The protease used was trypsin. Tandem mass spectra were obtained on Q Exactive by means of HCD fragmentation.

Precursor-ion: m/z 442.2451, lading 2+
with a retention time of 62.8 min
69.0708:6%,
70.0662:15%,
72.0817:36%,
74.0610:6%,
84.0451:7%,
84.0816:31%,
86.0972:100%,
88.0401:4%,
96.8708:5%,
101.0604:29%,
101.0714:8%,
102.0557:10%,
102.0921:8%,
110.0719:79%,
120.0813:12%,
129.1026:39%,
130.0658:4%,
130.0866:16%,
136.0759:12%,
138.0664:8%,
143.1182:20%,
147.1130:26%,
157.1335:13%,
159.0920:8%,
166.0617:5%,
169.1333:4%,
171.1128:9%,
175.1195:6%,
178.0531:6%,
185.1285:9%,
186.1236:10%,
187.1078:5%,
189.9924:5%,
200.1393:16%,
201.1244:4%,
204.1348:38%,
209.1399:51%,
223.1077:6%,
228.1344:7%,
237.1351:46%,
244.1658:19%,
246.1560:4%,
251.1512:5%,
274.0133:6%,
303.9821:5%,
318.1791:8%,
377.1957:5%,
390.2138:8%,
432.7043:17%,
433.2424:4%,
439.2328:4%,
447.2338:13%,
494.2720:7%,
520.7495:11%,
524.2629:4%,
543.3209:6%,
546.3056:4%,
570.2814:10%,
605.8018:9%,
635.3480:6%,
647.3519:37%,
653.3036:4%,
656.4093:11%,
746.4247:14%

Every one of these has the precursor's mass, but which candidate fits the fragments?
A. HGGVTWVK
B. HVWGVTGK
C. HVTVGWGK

Choice C, HVTVGWGK. The b and y ions that match come to 2 for A, 5 for B and 9 for C.

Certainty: 99%
Peak assignments:
110.0719: imm H
209.1399: a(2)
237.1351: b(2)
129.1026: y(1)-H2O
204.1348: y(2)
647.3519: y(6)
72.0817: imm V
84.0816: imm K-NH3
147.1130: y(1)
130.0866: y(1)-NH3
746.4247: y(7)
447.2338: y(4)
186.1236: y(2)-H2O
159.0920: imm W
390.2138: y(3)
494.2720: b(5)
74.0610: imm T
187.1078: y(2)-NH3
433.2424: precursor-H2O^2
546.3056: y(5)
201.1244: internal VT